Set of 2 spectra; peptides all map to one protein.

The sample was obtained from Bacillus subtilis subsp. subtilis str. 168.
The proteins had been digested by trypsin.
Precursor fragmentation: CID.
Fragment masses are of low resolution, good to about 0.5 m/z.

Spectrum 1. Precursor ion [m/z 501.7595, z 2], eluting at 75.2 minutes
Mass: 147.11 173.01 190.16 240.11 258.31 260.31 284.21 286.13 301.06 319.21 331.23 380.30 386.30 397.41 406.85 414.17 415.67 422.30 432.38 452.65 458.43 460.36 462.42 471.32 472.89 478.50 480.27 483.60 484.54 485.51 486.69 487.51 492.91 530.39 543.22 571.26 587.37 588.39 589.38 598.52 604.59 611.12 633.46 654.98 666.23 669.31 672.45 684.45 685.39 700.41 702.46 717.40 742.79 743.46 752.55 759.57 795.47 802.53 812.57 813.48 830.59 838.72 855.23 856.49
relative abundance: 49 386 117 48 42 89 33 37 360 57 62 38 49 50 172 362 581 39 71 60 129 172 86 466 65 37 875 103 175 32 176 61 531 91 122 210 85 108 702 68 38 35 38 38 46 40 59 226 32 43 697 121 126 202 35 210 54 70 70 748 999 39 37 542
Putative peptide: (+43.01)-EQIEEALK
Posterior probability: 0.90
Assignments:
ion	m/z
y1 +K	147.11
y2 +L	260.31
y3 +A	331.23
y4 +E	460.36
y5 +E	589.38
y6 +I	702.46
y7 +Q	830.59
y7 2+	415.67
b1 +(+43.01)-E	173.01
b2 +Q	301.06
b3 +I	414.17
b4 +E	543.22
b5 +E	672.45
b6 +A	743.46
b7 +L	856.49
y6-H2O	684.45
y7-H2O	812.57
y7-H2O 2+	406.85
b2-NH3	284.21
b3-NH3	397.41
a3	386.30
precursor-H2O 2+	492.91

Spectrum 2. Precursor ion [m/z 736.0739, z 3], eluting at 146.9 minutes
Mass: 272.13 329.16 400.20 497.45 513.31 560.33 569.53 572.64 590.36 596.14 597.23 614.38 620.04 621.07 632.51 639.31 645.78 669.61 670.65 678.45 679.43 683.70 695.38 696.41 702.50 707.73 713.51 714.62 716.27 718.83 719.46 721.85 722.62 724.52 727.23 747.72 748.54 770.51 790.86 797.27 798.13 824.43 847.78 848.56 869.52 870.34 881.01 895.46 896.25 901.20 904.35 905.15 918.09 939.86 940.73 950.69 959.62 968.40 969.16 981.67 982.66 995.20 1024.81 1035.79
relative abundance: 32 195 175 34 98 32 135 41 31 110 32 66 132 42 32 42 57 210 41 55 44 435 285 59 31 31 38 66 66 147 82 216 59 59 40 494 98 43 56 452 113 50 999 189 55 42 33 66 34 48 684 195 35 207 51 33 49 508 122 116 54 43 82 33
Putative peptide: (+43.01)-DLGALTVGVVTRPFTFEGRK
Posterior probability: 0.90
Assignments:
ion	m/z
y8	981.67
y9 2+ +R	569.53
y10 2+ +T	620.04
y11 2+ +V	669.61
y12 2+ +V	718.83
y13 2+ +G	747.72
y14 2+ +V	797.27
y15 2+ +T	847.78
y16 2+ +L	904.35
y17 2+ +A	939.86
y18 2+ +G	968.40
y19 2+ +L	1024.81
y19 3+	683.70
b2 +(+43.01)-DL	272.13
b3 +G	329.16
b4 +A	400.20
b5 +L	513.31
b6 +T	614.38
b7 +V	713.51
b8 +G	770.51
b9 +V	869.52
b7-H2O	695.38
b7-H2O isotope	696.41
y8 isotope	982.66

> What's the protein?
Cell division protein FtsZ (ftsZ, P17865).

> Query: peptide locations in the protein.
EQIEEALK (87-94), DLGALTVGVVTRPFTFEGRK (123-142).

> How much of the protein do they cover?
7% of the sequence (28 out of 382 residues).